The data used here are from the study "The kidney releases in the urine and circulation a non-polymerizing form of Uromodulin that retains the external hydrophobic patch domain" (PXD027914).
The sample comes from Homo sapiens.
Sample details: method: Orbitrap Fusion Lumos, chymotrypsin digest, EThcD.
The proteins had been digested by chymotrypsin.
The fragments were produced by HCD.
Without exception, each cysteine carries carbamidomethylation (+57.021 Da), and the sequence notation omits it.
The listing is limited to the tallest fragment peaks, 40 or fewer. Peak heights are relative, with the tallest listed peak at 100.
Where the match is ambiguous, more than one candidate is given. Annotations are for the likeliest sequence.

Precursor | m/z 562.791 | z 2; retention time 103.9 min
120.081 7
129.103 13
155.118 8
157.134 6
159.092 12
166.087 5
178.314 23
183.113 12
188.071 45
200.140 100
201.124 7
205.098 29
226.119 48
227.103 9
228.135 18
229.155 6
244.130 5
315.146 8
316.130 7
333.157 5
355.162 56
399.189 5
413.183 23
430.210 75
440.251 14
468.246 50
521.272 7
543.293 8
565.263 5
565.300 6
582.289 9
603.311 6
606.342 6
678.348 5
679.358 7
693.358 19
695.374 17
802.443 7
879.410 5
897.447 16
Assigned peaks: y1+ (205.098) | y2+ (333.157) | y3+ (430.210) | y4+ (543.293) | y7+ (897.447) | b2+ (228.135) | b5+ (582.289) | b6+ (695.374) | y2-H2O+ (315.146) | y2-NH3+ (316.130) | y3-NH3+ (413.183) | b5-NH3+ (565.263) | b6-NH3+ (678.348) | a2+ (200.140) | int(PQ) (226.119) | int(PE) (227.103) | int(PEQ) (355.162) | int(IPEQ) (468.246) | int(PEQLP) (565.300) | int(PEQLPQ) (693.358) | immonium W (159.092)
Top candidate: NIPEQLPQW (prob. 0.99)
Modified residues: none; Elemental formula: C52H77N13O15; Theoretical neutral mass: 1123.5662 Da; Bonds covered: 5 of 8; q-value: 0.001; From protein: Lysosomal protective protein (CTSA, P10619); Protein's organism: Homo sapiens; Order not shown by the fragments: N1-I2, P3-Q5